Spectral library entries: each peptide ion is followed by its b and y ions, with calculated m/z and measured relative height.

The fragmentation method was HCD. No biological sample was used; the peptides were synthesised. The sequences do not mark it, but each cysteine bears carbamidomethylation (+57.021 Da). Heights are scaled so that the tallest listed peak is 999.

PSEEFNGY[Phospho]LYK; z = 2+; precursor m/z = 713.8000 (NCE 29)
147.113 360 y1+
185.092 430 b2+
310.176 360 y2+
314.135 230 b3+
423.260 150 y3+
443.177 370 b4+
590.246 140 b5+
665.274 30 y10++
666.290 40 y4+
723.311 460 y5+
761.310 40 b7+
837.354 440 y6+
984.423 709 y7+
1004.340 180 b8+
1113.465 390 y8+
1117.424 180 b9+
1242.508 350 y9+
1329.540 999 y10+

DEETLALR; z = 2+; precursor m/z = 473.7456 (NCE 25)
175.119 130 y1+
236.666 20 y4++
245.077 999 b2+
287.190 10 y5++
288.203 180 y2+
351.711 30 y6++
359.240 529 y3+
374.119 240 b3+
472.324 470 y4+
475.167 120 b4+
573.372 829 y5+
588.251 20 b5+
659.288 20 b6+
702.414 979 y6+

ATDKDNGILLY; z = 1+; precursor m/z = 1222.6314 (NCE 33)
173.092 60 b2+
288.119 30 b3+
416.214 200 b4+
531.241 739 b5+
645.284 480 b6+
702.305 559 b7+
815.389 999 b8+
928.473 839 b9+
935.520 90 y8+
1041.557 490 b10+
1050.547 60 y9+

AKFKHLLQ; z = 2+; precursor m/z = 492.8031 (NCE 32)
147.076 999 y1+
200.139 240 b2+
260.160 270 y2+
347.208 100 b3+
363.227 80 b6++
393.237 20 y6++
419.769 110 b7++
457.285 110 y7++
475.303 70 b4+
510.303 230 y4+
612.362 80 b5+
638.398 160 y5+
725.446 300 b6+
785.467 480 y6+
838.530 290 b7+

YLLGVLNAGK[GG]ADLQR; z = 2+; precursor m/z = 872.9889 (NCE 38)
175.119 300 y1+
277.155 579 b2+
303.178 70 y2+
390.239 40 b3+
416.262 639 y3+
447.260 140 b4+
486.765 20 y8++
531.289 160 y4+
543.786 20 y9++
546.329 50 b5+
600.328 20 y10++
602.326 300 y5+
844.464 150 y6+
901.485 659 y7+
972.522 559 y8+
1086.565 839 y9+
1199.649 999 y10+
1298.718 170 y11+
1355.739 490 y12+
1468.823 160 y13+

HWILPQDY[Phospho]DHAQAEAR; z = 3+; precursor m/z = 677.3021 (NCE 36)
175.119 450 y1+
246.156 430 y2+
324.146 769 b2+
391.699 100 y7++
437.230 240 b3+
446.236 120 y4+
550.314 110 b4+
570.727 90 y9++
574.294 120 y5+
645.331 589 y6+
740.796 999 y12++
782.390 370 y7+
797.338 120 y13++
1140.447 90 y9+
1255.474 210 y10+

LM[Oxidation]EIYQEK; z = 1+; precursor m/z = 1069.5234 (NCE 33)
261.127 280 b2+
276.155 200 y2+
390.169 999 b3+
404.214 360 y3+
503.253 360 b4+
567.277 889 y4+
666.317 100 b5+
680.361 180 y5+
809.404 250 y6+